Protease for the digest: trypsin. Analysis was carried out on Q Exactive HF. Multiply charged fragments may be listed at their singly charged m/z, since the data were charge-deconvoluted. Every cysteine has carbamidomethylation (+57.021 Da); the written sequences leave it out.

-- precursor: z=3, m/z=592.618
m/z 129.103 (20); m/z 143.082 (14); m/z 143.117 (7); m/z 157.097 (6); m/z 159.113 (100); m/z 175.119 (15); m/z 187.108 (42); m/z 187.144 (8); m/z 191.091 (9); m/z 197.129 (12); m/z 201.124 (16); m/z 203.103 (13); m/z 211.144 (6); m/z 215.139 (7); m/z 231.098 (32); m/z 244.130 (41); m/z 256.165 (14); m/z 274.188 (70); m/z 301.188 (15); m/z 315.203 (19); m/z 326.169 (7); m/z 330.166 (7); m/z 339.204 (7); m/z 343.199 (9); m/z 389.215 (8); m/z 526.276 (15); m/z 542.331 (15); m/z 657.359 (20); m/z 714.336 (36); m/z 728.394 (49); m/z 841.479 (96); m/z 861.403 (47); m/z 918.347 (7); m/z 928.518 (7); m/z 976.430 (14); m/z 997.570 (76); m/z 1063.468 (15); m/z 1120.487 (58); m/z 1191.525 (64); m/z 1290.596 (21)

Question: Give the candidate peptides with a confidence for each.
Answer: AALTEVAGSDFGMHDVR (almost certain, 99%)

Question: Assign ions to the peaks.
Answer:
y1: 175.12
y2: 274.19
y3: 389.22
y4: 526.28
y6: 714.34
y7: 861.40
y8: 976.43
y9: 1063.47
y10: 1120.49
y11: 1191.53
y12: 1290.60
b2: 143.08
b3: 256.17
b4-H2O: 339.20
internal TEV: 330.17

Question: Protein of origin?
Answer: Pentachlorophenol 4-monooxygenase (pcpB4, A0ABY3YST9), residues 247 to 263.

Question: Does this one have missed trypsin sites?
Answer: There are none.